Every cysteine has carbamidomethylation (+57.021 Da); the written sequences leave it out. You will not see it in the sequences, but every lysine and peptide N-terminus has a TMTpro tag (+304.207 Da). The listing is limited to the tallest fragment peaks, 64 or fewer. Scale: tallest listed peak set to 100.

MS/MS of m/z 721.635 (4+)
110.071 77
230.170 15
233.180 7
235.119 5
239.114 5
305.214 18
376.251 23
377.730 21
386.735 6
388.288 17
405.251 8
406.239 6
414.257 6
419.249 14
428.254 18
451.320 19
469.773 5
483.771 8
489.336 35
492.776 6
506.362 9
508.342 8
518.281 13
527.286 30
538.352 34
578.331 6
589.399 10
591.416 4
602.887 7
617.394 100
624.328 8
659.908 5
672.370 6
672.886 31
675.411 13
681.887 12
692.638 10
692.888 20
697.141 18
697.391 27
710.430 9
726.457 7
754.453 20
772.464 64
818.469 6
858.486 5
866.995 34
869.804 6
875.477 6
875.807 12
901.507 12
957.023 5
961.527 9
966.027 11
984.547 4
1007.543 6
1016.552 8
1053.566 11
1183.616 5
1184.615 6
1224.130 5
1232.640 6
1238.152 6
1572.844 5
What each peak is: {"110.07": "immonium H", "235.12": "int. PH", "239.11": "int. HT", "305.21": "whole tag", "376.25": "b1", "377.73": "b4^2+", "386.74": "y4^2+", "419.25": "b5-18^2+", "428.25": "b5^2+", "451.32": "y1", "483.77": "b6-18^2+", "489.34": "b2", "492.78": "b6^2+", "527.29": "b7-98^2+", "538.35": "y2", "578.33": "y10^3+", "589.40": "a3", "602.89": "y5^2+", "617.39": "b3", "659.91": "y6^2+", "675.41": "y3", "697.14": "prec-98^4+", "697.39": "prec-98^4+ M+1", "710.43": "y7^2+", "726.46": "a4", "754.45": "b4", "772.46": "y4", "818.47": "y9^2+", "858.49": "y10-17^2+", "867.00": "y10^2+", "901.51": "y11-98^2+", "961.53": "int. PSETNK", "966.03": "y12-98^2+", "984.55": "b6", "1007.54": "b13-98^2+", "1016.55": "y13-98^2+", "1053.57": "b7-98"}
Sequences that fit:
  ALQHTES[Phospho]PSETNKPHSK (99%)
Formula: C103[13C]21H203N28[15N]6O41P; Intensity explained: 74%; Bonds covered: 15 of 16; Protein match: E3 ubiquitin-protein ligase TRIP12 (TRIP12, Q14669); Protein positions: 94-110; Precursor neutral mass: 2882.511 Da

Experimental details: The sample under study is from Homo sapiens. Sample conditions: strain: HEC-50B; material: cells; time: 12 days culture; extract: phosphopeptides (Fe-NTA enrichment); mixed conditions: wild type and MAPK14 knockout, 2D monolayer and 3D spheroid; fraction: 2. Enzyme: trypsin. Spectra from Orbitrap Exploris 480, fragmentation method HCD.